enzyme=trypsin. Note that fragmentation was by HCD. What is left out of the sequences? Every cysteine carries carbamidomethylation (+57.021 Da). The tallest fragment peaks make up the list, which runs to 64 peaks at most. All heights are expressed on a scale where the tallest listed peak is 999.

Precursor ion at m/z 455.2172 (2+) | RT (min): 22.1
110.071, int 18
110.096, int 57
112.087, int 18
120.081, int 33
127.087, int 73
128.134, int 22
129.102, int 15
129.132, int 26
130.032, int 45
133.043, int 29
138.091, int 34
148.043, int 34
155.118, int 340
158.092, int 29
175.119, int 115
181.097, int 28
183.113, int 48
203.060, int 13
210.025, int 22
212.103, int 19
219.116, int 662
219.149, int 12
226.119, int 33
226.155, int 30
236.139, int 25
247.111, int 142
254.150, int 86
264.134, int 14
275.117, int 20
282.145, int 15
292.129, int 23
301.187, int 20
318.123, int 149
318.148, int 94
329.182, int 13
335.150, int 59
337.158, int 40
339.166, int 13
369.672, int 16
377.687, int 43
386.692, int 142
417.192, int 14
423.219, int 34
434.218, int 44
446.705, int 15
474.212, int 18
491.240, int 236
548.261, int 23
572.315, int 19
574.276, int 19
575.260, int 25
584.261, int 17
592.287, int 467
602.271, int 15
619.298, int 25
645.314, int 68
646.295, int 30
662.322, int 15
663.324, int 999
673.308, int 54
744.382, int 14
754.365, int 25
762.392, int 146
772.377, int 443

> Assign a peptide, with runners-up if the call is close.
M(ox)VATGVCR (confidence 99%)

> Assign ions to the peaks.
112.087 imm(R-NH3), 133.043 imm(C(cam)), 158.092 y1-NH3, 175.119 y1, 183.113 b2-CH4SO, 219.116 a2, 247.111 b2, 254.150 b3-CH4SO, 318.123 y2-NH3, 318.148 b3, 329.182 int. VATG, 335.150 y2, 417.192 y3-NH3, 423.219 parent-CH4SO(2+), 434.218 y3, 446.705 parent-NH3(2+), 474.212 y4-NH3, 491.240 y4, 574.276 y5-H2O, 575.260 y5-NH3, 592.287 y5, 645.314 y6-H2O, 646.295 y6-NH3, 663.324 y6, 744.382 y7-H2O, 762.392 y7